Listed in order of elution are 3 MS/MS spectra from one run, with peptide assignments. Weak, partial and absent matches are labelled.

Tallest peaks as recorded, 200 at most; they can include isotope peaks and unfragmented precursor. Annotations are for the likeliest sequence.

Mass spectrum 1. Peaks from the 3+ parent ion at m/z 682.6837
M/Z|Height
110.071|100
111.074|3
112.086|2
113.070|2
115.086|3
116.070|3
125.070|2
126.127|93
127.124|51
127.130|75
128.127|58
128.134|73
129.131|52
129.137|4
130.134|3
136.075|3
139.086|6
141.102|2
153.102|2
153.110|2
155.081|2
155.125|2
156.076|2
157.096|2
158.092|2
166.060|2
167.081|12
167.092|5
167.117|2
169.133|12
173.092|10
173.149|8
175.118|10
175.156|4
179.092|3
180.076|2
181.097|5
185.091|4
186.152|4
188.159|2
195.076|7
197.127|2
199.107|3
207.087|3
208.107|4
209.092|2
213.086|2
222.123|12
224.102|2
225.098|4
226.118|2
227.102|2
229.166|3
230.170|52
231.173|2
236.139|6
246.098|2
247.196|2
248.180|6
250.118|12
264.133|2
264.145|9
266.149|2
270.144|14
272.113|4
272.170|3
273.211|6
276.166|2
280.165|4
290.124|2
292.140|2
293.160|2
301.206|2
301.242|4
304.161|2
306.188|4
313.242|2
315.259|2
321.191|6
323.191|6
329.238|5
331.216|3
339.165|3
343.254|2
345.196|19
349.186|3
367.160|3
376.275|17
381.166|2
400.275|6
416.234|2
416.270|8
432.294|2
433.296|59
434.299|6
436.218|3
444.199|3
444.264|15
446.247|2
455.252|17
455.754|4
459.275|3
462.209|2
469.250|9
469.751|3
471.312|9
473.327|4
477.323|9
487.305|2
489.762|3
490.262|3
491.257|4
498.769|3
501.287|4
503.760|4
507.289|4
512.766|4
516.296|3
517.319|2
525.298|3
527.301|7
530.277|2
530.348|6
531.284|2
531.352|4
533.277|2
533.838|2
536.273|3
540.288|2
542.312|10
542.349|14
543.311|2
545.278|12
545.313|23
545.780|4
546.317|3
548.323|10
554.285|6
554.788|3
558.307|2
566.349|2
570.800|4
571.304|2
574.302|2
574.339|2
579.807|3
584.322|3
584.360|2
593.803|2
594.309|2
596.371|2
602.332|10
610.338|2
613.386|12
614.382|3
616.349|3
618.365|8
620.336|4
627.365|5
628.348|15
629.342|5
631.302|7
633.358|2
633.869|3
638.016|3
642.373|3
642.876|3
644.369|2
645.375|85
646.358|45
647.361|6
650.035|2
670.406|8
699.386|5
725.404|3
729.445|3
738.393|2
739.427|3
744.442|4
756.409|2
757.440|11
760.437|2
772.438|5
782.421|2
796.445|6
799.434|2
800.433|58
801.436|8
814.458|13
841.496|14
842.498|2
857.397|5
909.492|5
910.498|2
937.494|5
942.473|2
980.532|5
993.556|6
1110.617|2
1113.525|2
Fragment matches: 376.275 = y1, 433.296 = y2, 548.323 = y3, 645.375 = y4, 323.191 = y4++, 744.442 = y5, 841.496 = y6, 345.196 = b1, 444.264 = b2, 545.313 = b3, 646.358 = b4, 800.433 = b6, 937.494 = b7, 469.250 = b7++, 512.766 = b8++, 266.149 = y3-NH3++, 627.365 = y4-H2O, 527.301 = b3-H2O, 628.348 = b4-H2O, 725.404 = b5-H2O, 782.421 = b6-H2O, 503.760 = b8-H2O++, 554.285 = b9-H3PO4++, 416.270 = a2, 517.319 = a3, 618.365 = a4, 772.438 = a6, 909.492 = a7, 155.081 = int. PG, 169.133 = int. PV-CO, 181.097 = int. TP-H2O, 185.091 = int. PD-CO, 197.127 = int. PV, 199.107 = int. TP, 207.087 = int. HS-H2O, 213.086 = int. PD, 225.098 = int. HS, 292.140 = int. PGH, 110.071 = immonium H, 230.170 = intact tag, 126.127 = reporter, 127.124 = reporter, 127.130 = reporter, 128.127 = reporter, 128.134 = reporter, 129.131 = reporter, 129.137 = reporter, 130.134 = reporter, 111.074 = immonium H M+1, 231.173 = intact tag M+1, 434.299 = y2 M+1, 469.751 = b7++ M+1, 546.317 = b3 M+1, 554.788 = b9-H3PO4++ M+1, 647.361 = b4 M+1, 801.436 = b6 M+1, 842.498 = y6 M+1, 910.498 = a7 M+1
Best match: (+229.16)-DVTTPGHST(+79.97)PVPDGK(+229.16) - tentative, 55%; or (+229.16)-DVTTPGHS(+79.97)TPVPDGK(+229.16) - tentative, 40%
These differ only in where the modification sits.
Protein match: Mediator of RNA polymerase II transcription subunit 13-like (MED13L, Q71F56)

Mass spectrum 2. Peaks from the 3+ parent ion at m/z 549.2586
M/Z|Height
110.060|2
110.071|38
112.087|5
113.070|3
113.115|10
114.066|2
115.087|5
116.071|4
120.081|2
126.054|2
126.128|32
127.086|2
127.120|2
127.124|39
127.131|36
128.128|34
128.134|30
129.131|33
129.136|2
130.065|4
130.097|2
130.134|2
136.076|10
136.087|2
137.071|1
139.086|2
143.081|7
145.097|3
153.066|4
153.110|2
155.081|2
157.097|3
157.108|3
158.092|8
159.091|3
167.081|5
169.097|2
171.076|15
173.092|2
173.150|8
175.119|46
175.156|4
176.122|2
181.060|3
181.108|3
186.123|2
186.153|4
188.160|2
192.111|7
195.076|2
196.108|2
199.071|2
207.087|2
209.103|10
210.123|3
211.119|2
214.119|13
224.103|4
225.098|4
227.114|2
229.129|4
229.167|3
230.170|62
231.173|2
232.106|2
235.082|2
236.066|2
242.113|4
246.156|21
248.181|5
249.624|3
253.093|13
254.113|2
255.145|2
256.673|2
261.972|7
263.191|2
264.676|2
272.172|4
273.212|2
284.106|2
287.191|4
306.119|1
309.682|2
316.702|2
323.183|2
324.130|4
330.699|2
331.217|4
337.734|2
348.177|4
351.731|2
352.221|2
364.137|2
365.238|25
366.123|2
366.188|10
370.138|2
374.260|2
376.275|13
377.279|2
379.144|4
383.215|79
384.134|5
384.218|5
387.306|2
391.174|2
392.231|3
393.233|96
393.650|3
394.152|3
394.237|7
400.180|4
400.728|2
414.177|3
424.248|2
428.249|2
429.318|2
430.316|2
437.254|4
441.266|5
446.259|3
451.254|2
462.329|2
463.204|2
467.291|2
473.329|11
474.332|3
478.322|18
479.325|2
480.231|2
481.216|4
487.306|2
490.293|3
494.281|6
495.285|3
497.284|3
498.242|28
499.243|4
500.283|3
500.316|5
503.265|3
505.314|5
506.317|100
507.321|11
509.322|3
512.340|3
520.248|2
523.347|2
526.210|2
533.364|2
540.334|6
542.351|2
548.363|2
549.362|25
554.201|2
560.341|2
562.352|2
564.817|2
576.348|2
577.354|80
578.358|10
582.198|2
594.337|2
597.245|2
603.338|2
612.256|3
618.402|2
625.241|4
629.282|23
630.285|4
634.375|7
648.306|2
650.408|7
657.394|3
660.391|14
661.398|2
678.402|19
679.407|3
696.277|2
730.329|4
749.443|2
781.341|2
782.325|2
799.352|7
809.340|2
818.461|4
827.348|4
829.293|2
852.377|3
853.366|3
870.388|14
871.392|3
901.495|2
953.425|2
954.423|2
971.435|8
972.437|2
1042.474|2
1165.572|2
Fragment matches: 175.119 = y1, 246.156 = y2, 383.215 = y3, 192.111 = y3++, 498.242 = y4, 249.624 = y4++, 629.282 = y5, 730.329 = y6, 393.233 = b1, 506.317 = b2, 577.354 = b3, 678.402 = b4, 749.443 = b5, 157.108 = y1-H2O, 158.092 = y1-NH3, 229.129 = y2-NH3, 366.188 = y3-NH3, 480.231 = y4-H2O, 481.216 = y4-NH3, 612.256 = y5-NH3, 799.352 = y7-H3PO4, 400.180 = y7-H3PO4++, 870.388 = y8-H3PO4, 971.435 = y9-H3PO4, 526.210 = y9-H2O++, 1042.474 = y10-H3PO4, 660.391 = b4-H2O, 818.461 = b6-H3PO4, 1165.572 = b9-H3PO4, 365.238 = a1, 478.322 = a2, 650.408 = a4, 145.097 = int. AT-CO, 155.081 = int. AT-H2O, 173.092 = int. AT, 181.108 = int. HA-CO, 209.103 = int. HA, 225.098 = int. DH-CO, 253.093 = int. DH, 324.130 = int. DHA, 384.134 = int. MDH, 110.071 = immonium H, 112.087 = immonium R-NH3, 136.076 = immonium Y, 230.170 = intact tag, 126.128 = reporter, 127.120 = reporter, 127.124 = reporter, 127.131 = reporter, 128.128 = reporter, 128.134 = reporter, 129.131 = reporter, 129.136 = reporter, 130.134 = reporter, 176.122 = y1 M+1, 231.173 = intact tag M+1, 384.218 = y3 M+1, 394.237 = b1 M+1, 479.325 = a2 M+1, 499.243 = y4 M+1, 507.321 = b2 M+1, 578.358 = b3 M+1, 630.285 = y5 M+1, 661.398 = b4-H2O M+1, 679.407 = b4 M+1, 871.392 = y8-H3PO4 M+1, 972.437 = y9-H3PO4 M+1
Best match: (+229.16)-YLATAS(+79.97)TMDHAR - confident, 99%
PTMs: a TMT 6/10/11-plex tag on the N-terminus and phosphorylation on S6
Calculated monoisotopic mass: 1644.7534 Da
Precursor error: +0.3 ppm
Protein match: Myelin basic protein (MBP, P02686)

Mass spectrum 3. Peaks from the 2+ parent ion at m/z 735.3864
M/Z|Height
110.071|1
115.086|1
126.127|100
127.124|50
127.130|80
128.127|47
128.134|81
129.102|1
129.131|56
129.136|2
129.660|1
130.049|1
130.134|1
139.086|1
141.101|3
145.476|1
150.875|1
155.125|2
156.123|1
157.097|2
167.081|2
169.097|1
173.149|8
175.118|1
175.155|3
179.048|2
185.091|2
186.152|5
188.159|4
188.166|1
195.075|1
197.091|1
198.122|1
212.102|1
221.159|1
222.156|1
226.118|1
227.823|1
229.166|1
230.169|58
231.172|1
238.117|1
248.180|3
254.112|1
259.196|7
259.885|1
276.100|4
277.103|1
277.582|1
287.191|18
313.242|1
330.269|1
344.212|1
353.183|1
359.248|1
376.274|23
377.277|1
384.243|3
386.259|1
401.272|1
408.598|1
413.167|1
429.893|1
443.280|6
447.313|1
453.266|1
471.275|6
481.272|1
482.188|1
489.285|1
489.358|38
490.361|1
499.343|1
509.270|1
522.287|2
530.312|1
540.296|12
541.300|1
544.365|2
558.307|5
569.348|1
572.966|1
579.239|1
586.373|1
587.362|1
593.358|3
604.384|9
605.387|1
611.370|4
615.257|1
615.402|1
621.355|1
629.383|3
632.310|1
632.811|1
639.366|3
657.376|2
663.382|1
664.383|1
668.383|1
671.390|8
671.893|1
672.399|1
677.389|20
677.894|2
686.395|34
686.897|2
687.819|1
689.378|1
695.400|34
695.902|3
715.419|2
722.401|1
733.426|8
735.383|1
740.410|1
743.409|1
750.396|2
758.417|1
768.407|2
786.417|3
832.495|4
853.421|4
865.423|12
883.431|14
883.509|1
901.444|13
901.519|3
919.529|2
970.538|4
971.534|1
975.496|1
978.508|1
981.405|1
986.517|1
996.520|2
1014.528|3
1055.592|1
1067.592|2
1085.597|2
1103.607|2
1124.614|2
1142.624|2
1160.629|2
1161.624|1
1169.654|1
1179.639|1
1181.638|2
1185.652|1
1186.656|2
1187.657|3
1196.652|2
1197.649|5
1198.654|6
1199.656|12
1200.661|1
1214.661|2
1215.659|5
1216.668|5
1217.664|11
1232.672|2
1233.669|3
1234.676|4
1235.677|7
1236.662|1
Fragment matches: 376.274 = y1, 489.358 = y2, 604.384 = y3, 733.426 = y4, 832.495 = y5, 287.191 = b1, 384.243 = b2, 471.275 = b3, 981.405 = b7, 359.248 = y1-NH3, 586.373 = y3-H2O, 587.362 = y3-NH3, 715.419 = y4-H2O, 901.519 = y6-H3PO4, 1085.597 = y8-H3PO4, 453.266 = b3-H2O, 540.296 = b4-H3PO4, 639.366 = b5-H3PO4, 768.407 = b6-H3PO4, 883.431 = b7-H3PO4, 996.520 = b8-H3PO4, 259.196 = a1, 443.280 = a3, 686.395 = p-H3PO4++, 735.383 = p++, 230.169 = intact tag, 126.127 = reporter, 127.124 = reporter, 127.130 = reporter, 128.127 = reporter, 128.134 = reporter, 129.131 = reporter, 129.136 = reporter, 130.134 = reporter, 231.172 = intact tag M+1, 377.277 = y1 M+1, 490.361 = y2 M+1, 541.300 = b4-H3PO4 M+1, 605.387 = y3 M+1, 686.897 = p-H3PO4++ M+1
Best match: (+229.16)-GPSS(+79.97)VEDIK(+229.16) - fairly confident, 95%
PTMs: a TMT 6/10/11-plex tag on the N-terminus, phosphorylation on S4 and a TMT 6/10/11-plex tag on K9
Calculated monoisotopic mass: 1468.7580 Da
Precursor error: +0.2 ppm
Protein match: Nucleophosmin (NPM1, P06748)

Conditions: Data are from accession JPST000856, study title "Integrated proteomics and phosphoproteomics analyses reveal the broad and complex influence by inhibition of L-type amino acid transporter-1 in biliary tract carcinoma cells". Sample organism: Homo sapiens. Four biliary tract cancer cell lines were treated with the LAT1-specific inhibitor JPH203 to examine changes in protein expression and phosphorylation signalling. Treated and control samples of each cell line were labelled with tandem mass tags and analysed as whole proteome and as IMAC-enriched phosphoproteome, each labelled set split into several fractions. Cells treated with JPH203 for 1 day; proteins digested, TMT-labelled, phosphopeptides enriched by immobilized metal affinity chromatography (IMAC) or whole proteome analysed; fractionated; LC-MS/MS on Q Exactive with MS2-based TMT quantitation. Sample conditions: strain: HuCCT1; material: biliary tract cancer cells; extract: IMAC phosphopeptide enrichment. Digest: trypsin. What were the spectra measured on? Q Exactive.